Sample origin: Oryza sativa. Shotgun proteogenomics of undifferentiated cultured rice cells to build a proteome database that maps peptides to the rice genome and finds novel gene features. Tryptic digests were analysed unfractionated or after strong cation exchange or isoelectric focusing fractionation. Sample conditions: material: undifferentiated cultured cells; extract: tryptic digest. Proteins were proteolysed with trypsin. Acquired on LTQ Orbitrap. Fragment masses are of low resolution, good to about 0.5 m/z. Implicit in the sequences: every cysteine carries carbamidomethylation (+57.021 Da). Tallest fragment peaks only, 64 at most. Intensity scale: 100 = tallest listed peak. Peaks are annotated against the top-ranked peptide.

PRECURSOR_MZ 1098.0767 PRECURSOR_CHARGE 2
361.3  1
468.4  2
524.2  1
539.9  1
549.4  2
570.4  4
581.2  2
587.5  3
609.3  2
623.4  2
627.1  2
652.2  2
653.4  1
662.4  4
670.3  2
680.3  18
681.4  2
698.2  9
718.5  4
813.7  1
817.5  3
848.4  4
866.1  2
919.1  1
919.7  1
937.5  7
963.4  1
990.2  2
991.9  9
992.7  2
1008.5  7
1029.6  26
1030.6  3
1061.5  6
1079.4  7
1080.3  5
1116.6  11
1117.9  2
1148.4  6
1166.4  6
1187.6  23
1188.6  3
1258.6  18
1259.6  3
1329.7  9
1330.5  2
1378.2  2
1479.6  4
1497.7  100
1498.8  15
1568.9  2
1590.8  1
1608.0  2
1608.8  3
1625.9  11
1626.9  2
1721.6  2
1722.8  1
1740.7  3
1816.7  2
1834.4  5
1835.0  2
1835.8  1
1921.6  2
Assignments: y3 = 361.3, y5 = 587.5, y6 = 718.5, y7 = 817.5, y9 = 1029.6, y10 = 1116.6, y11 = 1187.6, y12 = 1258.6, y13 = 1329.7, y15 = 1497.7, y17 = 1625.9, y18 = 1740.7, y22^2 = 991.9, b8 = 627.1, b9 = 698.2, b12 = 937.5, b13 = 1008.5, b14 = 1079.4, b15 = 1166.4, b19 = 1608.8, y15-H2O = 1479.6, b8-H2O = 609.3, b9-H2O = 680.3, b11-H2O = 848.4, b14-H2O = 1061.5, b15-H2O = 1148.4, b19-H2O = 1590.8, b21-H2O = 1816.7, a9 = 670.3, b9-H2O M+1 = 681.4, y9 M+1 = 1030.6, b14 M+1 = 1080.3, y11 M+1 = 1188.6, y12 M+1 = 1259.6, y15 M+1 = 1498.8, y17 M+1 = 1626.9
Top hit: LVGGGADGAPAAAASPDVMLLSVR (prob. 99%)
PTMs: none
Bonds covered: 14 of 23
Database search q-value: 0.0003
Organism: Oryza sativa